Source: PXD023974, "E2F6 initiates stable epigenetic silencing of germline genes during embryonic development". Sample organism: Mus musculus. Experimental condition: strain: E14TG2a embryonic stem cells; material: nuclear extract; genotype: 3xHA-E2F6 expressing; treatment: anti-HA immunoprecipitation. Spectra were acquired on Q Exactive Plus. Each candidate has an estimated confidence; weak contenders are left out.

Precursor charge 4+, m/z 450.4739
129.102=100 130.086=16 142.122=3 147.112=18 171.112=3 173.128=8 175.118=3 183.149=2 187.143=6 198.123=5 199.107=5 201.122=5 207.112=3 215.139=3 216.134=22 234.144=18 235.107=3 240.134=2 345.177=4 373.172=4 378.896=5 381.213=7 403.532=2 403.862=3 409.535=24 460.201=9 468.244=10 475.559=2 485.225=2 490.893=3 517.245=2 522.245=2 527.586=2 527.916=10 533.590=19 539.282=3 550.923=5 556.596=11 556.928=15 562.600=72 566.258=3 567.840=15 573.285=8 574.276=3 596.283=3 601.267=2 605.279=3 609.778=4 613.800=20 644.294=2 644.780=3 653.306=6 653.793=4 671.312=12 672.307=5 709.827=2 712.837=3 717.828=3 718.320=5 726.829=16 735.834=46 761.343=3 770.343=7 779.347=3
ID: ISKEDC(cam)RKENASFSK
Posterior probability: 0.99
Formula: C74H123N23O27S
Bonds covered: 10 of 14
Species: Mus musculus
Residues whose order the peaks leave open: C6-N10
Assigned peaks:
  129.102 y1-H2O+
  130.086 y1-NH3+
  147.112 y1+
  173.128 a2+
  201.122 b2+
  207.112 int. SF-CO
  216.134 y2-H2O+
  234.144 y2+
  235.107 int. SF
  345.177 int. SKE
  373.172 int. KED
  381.213 y3+
  409.535 y10+++
  460.201 int. SKED
  468.244 y4+
  490.893 y12+++
  533.590 y13+++
  539.282 y5+
  562.600 y14+++
  573.285 b5+
  574.276 int. C(cam)RKE
  613.800 y10++
  671.312 y11++
  726.829 y12-H2O++
  735.834 y12++